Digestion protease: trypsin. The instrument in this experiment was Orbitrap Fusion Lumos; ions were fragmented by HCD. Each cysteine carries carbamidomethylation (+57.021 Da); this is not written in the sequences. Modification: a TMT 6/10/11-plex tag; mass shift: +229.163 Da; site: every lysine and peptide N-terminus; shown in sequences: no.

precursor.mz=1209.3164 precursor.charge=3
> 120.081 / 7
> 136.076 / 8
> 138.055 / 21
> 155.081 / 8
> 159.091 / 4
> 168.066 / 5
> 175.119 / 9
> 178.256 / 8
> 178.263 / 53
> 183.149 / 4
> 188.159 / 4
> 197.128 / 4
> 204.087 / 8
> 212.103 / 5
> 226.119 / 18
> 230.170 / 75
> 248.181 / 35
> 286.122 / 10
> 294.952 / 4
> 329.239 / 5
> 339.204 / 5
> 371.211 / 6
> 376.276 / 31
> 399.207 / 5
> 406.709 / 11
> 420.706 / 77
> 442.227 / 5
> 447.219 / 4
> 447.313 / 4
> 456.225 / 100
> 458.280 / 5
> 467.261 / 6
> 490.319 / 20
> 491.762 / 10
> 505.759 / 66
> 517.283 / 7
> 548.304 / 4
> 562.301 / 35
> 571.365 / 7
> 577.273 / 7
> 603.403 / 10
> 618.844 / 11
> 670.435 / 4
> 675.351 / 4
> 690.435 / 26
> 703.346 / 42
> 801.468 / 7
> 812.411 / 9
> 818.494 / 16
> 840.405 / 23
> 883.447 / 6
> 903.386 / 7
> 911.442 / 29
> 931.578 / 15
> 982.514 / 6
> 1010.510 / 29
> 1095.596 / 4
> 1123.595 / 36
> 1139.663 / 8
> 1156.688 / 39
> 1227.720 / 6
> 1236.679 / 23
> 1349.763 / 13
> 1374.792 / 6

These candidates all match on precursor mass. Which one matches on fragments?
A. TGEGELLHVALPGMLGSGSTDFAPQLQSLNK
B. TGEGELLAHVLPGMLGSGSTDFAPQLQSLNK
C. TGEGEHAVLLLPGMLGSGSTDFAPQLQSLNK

Pick C, TGEGEHAVLLLPGMLGSGSTDFAPQLQSLNK.

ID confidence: near certain
Marked peaks: y1 376.276; y2 490.319; y3 603.403; y4 690.435; y5 818.494; y6 931.578; y8 1156.688; y9 1227.720; y10 1374.792; b3 517.283; b5 703.346; b6 840.405; b6^2 420.706; b7 911.442; b7^2 456.225; b8 1010.510; b8^2 505.759; b9 1123.595; b9^2 562.301; b10 1236.679; b10^2 618.844; b11 1349.763; y5-17 801.468; y8-17 1139.663; b7-18^2 447.219; a5 675.351; a6 812.411; a7 883.447; a8 982.514; a9 1095.596; int. PG 155.081; int. PQ 226.119; int. PGM 286.122; int. PQL 339.204; int. LPGM 399.207; int. PQLQ 467.261; imm. F 120.081; tag ion 230.170